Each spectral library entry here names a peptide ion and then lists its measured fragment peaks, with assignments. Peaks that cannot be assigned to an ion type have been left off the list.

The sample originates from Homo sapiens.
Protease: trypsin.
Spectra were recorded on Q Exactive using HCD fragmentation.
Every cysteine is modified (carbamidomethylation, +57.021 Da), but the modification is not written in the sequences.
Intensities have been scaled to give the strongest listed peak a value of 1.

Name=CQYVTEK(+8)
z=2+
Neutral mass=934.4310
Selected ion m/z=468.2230
MZ	rel. int.	Ion
133.043	1.000	a1
137.116	0.368	y1-H2O
155.128	0.895	y1
289.097	0.485	b2
385.218	0.781	y3
484.285	0.580	y4
647.348	0.429	y5
758.392	0.332	y6-NH3
P(correct): 0.99

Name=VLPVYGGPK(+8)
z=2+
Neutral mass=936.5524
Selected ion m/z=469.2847
MZ	rel. int.	Ion
115.050	0.128	GG internal
137.117	0.146	y1-H2O
155.127	0.162	y1
169.134	0.499	PV-CO internal
185.166	0.841	a2
197.129	0.129	PV internal
213.160	0.181	b2
252.180	0.109	y2
309.201	0.201	y3
363.207	0.796	y7 2+
366.222	0.205	y4
474.233	0.107	PVYGG internal
529.288	0.704	y5
628.352	0.291	y6
725.408	1.000	y7
P(correct): 0.99

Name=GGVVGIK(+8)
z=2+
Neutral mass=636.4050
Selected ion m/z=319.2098
MZ	rel. int.	Ion
115.051	0.167	b2
129.103	0.256	GV-CO internal
137.117	0.189	y1-H2O
155.128	0.560	y1
157.097	0.087	GV internal
186.124	0.080	a3
214.119	0.224	b3
268.212	0.124	y2
325.233	0.708	y3
424.303	1.000	y4
523.372	0.207	y5
P(correct): 0.99

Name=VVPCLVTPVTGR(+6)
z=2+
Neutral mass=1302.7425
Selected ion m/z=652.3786
MZ	rel. int.	Ion
171.150	0.309	a2
230.096	0.469	PC-CO internal
258.092	1.000	PC internal
371.176	0.476	PCL internal
470.244	0.170	VPCL internal
535.331	0.808	y5
553.313	0.909	y10 2+
636.378	0.859	y6
735.443	0.895	y7
848.527	0.962	y8
1008.559	0.503	y9
1105.604	0.348	y10
P(correct): 0.99

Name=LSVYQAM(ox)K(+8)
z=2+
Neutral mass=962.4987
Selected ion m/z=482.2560
MZ	rel. int.	Ion
101.072	0.155	imm. Q
104.053	0.152	imm. M
136.076	1.000	imm. Y
137.116	0.242	y1-H2O
155.128	0.333	y1
173.129	0.645	a2
183.114	0.165	b2-H2O
201.124	0.659	b2
302.165	0.350	y2
309.202	0.309	y3-CH4SO
373.200	0.484	y3
501.266	0.188	y4
600.320	0.374	y5-CH4SO
664.321	0.719	y5
699.388	0.455	y6-CH4SO
763.388	0.426	y6
850.412	0.499	y7
P(correct): 0.99